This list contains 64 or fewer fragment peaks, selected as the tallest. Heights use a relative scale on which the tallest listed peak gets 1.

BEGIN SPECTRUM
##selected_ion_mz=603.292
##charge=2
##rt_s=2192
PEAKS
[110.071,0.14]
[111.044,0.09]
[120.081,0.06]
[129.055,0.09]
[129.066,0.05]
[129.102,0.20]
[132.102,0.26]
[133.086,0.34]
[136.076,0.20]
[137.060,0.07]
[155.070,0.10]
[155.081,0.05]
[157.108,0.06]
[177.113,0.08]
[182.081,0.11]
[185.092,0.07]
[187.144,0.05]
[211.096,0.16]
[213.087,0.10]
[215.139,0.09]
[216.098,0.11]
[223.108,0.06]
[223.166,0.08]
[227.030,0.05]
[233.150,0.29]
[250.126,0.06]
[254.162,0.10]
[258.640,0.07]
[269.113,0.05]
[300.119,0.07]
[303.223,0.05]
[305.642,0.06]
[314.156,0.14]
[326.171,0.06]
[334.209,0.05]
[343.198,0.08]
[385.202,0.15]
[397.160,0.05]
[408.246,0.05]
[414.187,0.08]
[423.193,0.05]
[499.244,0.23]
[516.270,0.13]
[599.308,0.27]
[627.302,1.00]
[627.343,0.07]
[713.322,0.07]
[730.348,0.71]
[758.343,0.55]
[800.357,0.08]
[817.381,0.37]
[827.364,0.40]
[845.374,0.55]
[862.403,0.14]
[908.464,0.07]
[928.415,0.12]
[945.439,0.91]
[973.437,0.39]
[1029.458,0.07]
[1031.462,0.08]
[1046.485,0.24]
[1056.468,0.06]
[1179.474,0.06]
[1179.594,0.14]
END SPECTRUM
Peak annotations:
| m/z | ion |
|---|---|
| 132.102 | y1 +L |
| 233.150 | y2 +T |
| 254.162 | b2 +RP |
| 385.202 | b3 +M |
| 499.244 | b4 +N |
| 627.302 | b5 +Q |
| 314.156 | b5++ |
| 758.343 | b6 +M |
| 845.374 | b7 +S |
| 423.193 | b7++ |
| 973.437 | b8 +Q |
| 215.139 | y2-H2O |
| 343.198 | y3-H2O |
| 1031.462 | y9-H2O |
| 305.642 | b5-NH3++ |
| 827.364 | b7-H2O |
| 414.187 | b7-H2O++ |
| 1056.468 | b9-H2O |
| 599.308 | a5 |
| 730.348 | a6 |
| 817.381 | a7 |
| 945.439 | a8 |
| 216.098 | internal SQ |
Top hit: RPMNQMSQTL (confident)
Mods: none | Molecular formula: C48H84N16O16S2 | Intensity explained: 64% | Bond coverage: 8 of 9 | Protein: Mastermind-like protein 2 (MAML2, Q8IZL2) | Organism: Homo sapiens | Observed mass: 1204.569 Da | Order not shown by the fragments: R1-P2

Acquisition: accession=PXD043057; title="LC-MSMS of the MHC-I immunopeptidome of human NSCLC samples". The sample was prepared from Homo sapiens. Proteogenomic study of the MHC class I immunopeptidome of primary non-small cell lung cancer tumors, using sample-specific RNA-seq databases to identify MHC I-associated peptides and classify them as mutated or unmutated tumor antigens. All runs are tumor samples from individual patients, some injected twice, with no treatment or control groups. The sample: material: lung tumor tissue; clinical group: non-small cell lung carcinoma; extract: MHC class I immunoprecipitation (W6/32), eluted peptides. Measurement was carried out with no protease digestion. The peptides were measured on orbitrap.